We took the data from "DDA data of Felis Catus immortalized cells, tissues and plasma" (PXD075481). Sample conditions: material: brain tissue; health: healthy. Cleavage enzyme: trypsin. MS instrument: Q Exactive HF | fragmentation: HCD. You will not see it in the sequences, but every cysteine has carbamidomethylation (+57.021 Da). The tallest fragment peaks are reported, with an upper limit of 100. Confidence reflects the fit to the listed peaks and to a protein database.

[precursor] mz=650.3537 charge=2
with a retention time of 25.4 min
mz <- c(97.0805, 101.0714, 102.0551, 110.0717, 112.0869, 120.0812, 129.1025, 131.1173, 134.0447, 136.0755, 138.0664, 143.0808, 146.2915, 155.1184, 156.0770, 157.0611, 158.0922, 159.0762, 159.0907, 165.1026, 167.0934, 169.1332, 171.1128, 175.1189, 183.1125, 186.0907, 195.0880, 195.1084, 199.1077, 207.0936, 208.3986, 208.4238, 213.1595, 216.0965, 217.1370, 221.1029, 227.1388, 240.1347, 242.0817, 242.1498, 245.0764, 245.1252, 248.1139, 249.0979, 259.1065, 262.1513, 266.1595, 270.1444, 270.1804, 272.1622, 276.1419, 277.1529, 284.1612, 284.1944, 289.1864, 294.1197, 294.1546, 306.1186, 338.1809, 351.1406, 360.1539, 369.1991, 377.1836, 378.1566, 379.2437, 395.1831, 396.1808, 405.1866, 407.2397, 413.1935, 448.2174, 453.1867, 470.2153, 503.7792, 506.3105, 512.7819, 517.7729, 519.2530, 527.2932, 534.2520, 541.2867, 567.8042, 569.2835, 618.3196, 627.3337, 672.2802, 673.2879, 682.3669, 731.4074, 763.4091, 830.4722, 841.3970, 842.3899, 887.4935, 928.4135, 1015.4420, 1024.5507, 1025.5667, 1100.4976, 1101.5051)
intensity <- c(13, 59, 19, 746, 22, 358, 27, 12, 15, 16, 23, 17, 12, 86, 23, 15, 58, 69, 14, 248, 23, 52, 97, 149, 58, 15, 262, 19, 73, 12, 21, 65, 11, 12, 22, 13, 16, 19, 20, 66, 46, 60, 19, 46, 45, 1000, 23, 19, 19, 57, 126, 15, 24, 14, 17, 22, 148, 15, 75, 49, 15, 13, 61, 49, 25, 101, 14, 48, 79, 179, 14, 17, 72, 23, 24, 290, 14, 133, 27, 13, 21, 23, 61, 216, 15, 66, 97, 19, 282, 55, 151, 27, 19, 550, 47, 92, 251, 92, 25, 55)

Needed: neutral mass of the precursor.
(m/z − 1.00728) × 2 = 1298.693 Da.

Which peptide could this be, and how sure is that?
FQHGVIVAADSR (prob. 99%)

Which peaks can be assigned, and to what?
| m/z | ion |
|---|---|
| 101.0714 | Imm-Q |
| 110.0717 | Imm-H |
| 112.0869 | Imm-R-NH3 |
| 120.0812 | Imm-F |
| 143.0808 | int(AA) |
| 158.0922 | y1-NH3 |
| 167.0934 | int(HG-CO) |
| 171.1128 | int(VA) |
| 175.1189 | y1 |
| 195.0880 | int(HG) |
| 213.1595 | int(VI) |
| 242.1498 | int(VAA) |
| 245.1252 | y2-NH3 |
| 259.1065 | b2-NH3 |
| 262.1513 | y2 |
| 270.1804 | int(GVI) |
| 284.1944 | int(IVA) |
| 294.1546 | int(HGV) |
| 360.1539 | y3-NH3 |
| 377.1836 | y3 |
| 395.1831 | b3-H2O |
| 407.2397 | int(HGVI) |
| 413.1935 | b3 |
| 448.2174 | y4 |
| 453.1867 | b4-NH3 |
| 470.2153 | b4 |
| 503.7792 | y10-H2O²⁺ |
| 512.7819 | y10²⁺ |
| 519.2530 | y5 |
| 541.2867 | a5 |
| 567.8042 | y11-H2O²⁺ |
| 569.2835 | b5 |
| 618.3196 | y6 |
| 682.3669 | b6 |
| 731.4074 | y7 |
| 830.4722 | y8 |
| 887.4935 | y9 |
| 1024.5507 | y10 |

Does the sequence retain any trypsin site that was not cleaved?
No.

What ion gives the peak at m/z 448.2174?
m/z 448.2174 is identified as y4, representing the last 4 residues (ADSR), charge 1+.

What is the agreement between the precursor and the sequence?
The calculated m/z comes out at 650.3438, for an error of +15.2 ppm.

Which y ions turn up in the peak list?
y1, y2, y3, y4, y5, y6, y7, y8, y9 and y10.